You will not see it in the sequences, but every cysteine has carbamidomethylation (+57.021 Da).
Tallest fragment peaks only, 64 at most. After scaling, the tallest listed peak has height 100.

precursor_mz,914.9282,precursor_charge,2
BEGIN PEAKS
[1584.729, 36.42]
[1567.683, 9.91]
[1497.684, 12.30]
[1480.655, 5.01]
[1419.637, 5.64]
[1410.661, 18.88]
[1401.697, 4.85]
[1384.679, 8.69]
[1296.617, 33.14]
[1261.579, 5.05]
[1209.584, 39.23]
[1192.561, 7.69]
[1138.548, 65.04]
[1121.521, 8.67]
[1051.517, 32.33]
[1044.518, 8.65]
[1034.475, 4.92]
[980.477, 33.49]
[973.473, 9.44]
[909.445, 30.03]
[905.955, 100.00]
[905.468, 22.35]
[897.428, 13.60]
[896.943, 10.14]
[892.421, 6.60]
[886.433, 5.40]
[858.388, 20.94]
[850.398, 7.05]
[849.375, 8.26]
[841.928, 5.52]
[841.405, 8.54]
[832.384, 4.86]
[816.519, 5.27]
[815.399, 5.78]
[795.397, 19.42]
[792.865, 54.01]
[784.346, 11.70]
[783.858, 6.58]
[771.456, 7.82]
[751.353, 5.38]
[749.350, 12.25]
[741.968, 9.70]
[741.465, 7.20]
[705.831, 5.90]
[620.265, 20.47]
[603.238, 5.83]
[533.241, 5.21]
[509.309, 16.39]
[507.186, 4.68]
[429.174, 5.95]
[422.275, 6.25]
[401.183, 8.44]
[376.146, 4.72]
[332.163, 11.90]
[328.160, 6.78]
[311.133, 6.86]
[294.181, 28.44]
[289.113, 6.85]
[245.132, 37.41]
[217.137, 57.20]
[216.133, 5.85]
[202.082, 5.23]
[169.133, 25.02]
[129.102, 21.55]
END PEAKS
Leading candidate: IMSSNSASAANGNDSKKF
Estimated confidence: 99%
Chemical formula: C74H121N23O29S | Calculated monoisotopic mass: 1827.8421 Da | Precursor mass error: -0.2 ppm | Explained intensity: 68% | Backbone bonds with an ion: 15 of 17 | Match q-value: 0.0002 | From protein: Polypyrimidine tract-binding protein 1 (PTBP1, P26599) | Residues: 30-47 | Taxon: Homo sapiens | Order not fixed by the main ion series: G12-D14
Peaks accounted for: 294.18: y2; 422.28: y3; 509.31: y4; 795.40: y7; 909.45: y8; 980.48: y9; 1051.52: y10; 1138.55: y11; 1209.58: y12; 1296.62: y13; 1410.66: y14; 705.83: y14++; 1497.68: y15; 749.35: y15++; 1584.73: y16; 792.87: y16++; 858.39: y17++; 245.13: b2; 332.16: b3; 533.24: b5; 620.27: b6; 849.38: b9; 832.38: b17++; 892.42: y8-NH3; 1121.52: y11-NH3; 1192.56: y12-NH3; 1480.66: y15-NH3; 1567.68: y16-NH3; 783.86: y16-H2O++; 784.35: y16-NH3++; 401.18: b4-H2O; 603.24: b6-NH3; 217.14: a2; 202.08: internal SN; 216.13: internal SK; 289.11: internal SSN; 376.15: internal SSNS

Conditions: Organism: Homo sapiens. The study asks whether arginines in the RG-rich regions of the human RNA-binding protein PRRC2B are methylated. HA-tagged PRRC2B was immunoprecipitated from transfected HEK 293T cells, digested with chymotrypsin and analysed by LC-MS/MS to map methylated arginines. Experimental condition: strain: HEK 293T; extract: chymotrypsin digest. The proteins had been digested by chymotrypsin. These are HCD spectra acquired on Q Exactive.